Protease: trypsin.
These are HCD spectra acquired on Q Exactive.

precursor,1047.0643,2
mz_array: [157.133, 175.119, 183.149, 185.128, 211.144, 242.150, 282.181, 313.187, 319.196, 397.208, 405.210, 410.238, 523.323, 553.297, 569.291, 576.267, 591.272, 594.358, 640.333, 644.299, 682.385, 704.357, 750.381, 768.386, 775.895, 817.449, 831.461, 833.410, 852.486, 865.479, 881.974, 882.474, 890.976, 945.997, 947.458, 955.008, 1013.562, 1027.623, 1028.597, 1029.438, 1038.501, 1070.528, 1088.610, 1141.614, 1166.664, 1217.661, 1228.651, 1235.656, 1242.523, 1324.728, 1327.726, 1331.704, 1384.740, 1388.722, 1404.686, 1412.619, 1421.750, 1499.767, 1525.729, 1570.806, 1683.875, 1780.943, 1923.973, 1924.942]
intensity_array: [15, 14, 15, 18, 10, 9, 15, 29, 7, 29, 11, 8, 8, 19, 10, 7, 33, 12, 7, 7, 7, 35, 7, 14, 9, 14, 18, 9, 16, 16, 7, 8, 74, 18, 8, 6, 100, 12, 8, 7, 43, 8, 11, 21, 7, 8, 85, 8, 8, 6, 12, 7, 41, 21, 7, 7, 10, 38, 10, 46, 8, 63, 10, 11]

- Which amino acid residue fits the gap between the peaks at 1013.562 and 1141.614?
  Delta = 128.052; match: glutamine (Q) (residue mass 128.059).

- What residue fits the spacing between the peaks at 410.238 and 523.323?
  They sit 113.085 apart, and that matches leucine or isoleucine (L/I) (residue mass 113.084).

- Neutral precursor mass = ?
  Neutral mass = 2 × (m/z − 1.00728) = 2092.114 Da.

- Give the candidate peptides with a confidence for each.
  ALQPIADGVSQPVILGETER - 99%

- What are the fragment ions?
  y1: 175.119
y3: 405.210
y5: 591.272
y6: 704.357
y9: 1013.562
y10: 1141.614
y11: 1228.651
y12: 1327.726
y13: 1384.740
y14: 1499.767
y14²⁺: 750.381
y15: 1570.806
y16: 1683.875
y17: 1780.943
y17²⁺: 890.976
y18²⁺: 955.008
b2: 185.128
b3: 313.187
b4: 410.238
b5: 523.323
b6: 594.358
b9: 865.479
y17-H2O²⁺: 881.974
y18-H2O²⁺: 945.997
a2: 157.133
int PI-CO: 183.149
int PI: 211.144
int LQ: 242.150
int PIA: 282.181
int PIAD: 397.208
int PIADGV: 553.297
y17-H2O²⁺ isotope: 882.474

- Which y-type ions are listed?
  y1, y3, y5, y6, y9, y10, y11, y12, y13, y14, y15, y16, y17 and y18.

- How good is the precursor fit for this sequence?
  The theoretical value, m/z 1047.0655, yields a relative error of -1.1 ppm.